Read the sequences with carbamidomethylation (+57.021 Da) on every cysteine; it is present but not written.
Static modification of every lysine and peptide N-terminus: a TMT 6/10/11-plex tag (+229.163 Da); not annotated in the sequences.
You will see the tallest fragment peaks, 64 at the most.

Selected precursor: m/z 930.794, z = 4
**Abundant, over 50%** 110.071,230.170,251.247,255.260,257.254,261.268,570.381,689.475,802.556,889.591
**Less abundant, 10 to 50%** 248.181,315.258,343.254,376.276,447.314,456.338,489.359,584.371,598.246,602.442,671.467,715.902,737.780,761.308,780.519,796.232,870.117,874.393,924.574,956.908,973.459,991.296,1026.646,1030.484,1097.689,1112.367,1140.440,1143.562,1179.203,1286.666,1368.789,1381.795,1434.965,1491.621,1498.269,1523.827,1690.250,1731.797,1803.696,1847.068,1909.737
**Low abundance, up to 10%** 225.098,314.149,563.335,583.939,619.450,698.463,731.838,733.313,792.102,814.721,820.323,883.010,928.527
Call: IINPISGQTLDKISLEQNEAAHSISLLK - 0.99
Formula: C157[13C]12H286N39[15N]3O50
Matched intensity: 49%
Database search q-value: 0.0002
Measured neutral mass: 3719.147 Da
Stretches of unproven order: P4-I5, S6-G7, Q8-D11, K12-A20
Assigned peaks: 110.071: immonium H, 225.098: HS internal, 230.170: whole tag, 315.258: a1, 343.254: b1, 376.276: y1, 456.338: b2, 489.359: y2, 570.381: b3, 602.442: y3, 671.467: y4-H2O, 689.475: y4, 780.519: b5, 802.556: y5, 889.591: y6, 924.574: b7, 1026.646: y7, 1097.689: y8, 1381.795: b11

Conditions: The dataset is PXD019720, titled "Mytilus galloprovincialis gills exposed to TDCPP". Sample species: Mytilus galloprovincialis. The sample: run type: fraction series; material: gills; mixed conditions: control, solvent control (acetone) and TDCPP 10 µg/L at 7 and 28 days; extract: high pH reversed-phase peptide fraction; fraction: fraction 7. Enzymatic digestion was performed using trypsin. Instrument for these spectra: LTQ Orbitrap Elite.